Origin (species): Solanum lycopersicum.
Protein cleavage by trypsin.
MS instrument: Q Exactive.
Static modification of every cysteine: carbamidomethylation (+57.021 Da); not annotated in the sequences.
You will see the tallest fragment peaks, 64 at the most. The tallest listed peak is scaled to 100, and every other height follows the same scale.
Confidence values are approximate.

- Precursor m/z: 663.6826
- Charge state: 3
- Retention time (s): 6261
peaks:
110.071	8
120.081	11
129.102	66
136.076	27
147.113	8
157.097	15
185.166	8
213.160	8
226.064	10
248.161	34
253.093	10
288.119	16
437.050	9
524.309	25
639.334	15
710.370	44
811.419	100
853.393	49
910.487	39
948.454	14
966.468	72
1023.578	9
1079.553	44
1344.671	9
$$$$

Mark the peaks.
Imm-H = 110.071, a2 = 129.102, Imm-Y = 136.076, y1 = 147.113, b2 = 157.097, int LV-CO = 185.166, int LV = 213.160, y2 = 248.161, int HD = 253.093, int TAD = 288.119, y4 = 524.309, y5 = 639.334, y6 = 710.370, y7 = 811.419, b8 = 853.393, y8 = 910.487, b9-H2O = 948.454, b9 = 966.468, y9 = 1023.578, b10 = 1079.553

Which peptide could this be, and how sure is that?
1. GVVDVHDMLLVTADYLTK	0.99

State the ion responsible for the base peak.
The peak at m/z 811.419 belongs to y7, i.e. the last 7 residues (TADYLTK), charge 1+.

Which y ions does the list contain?
y1, y2, y4, y5, y6, y7, y8 and y9.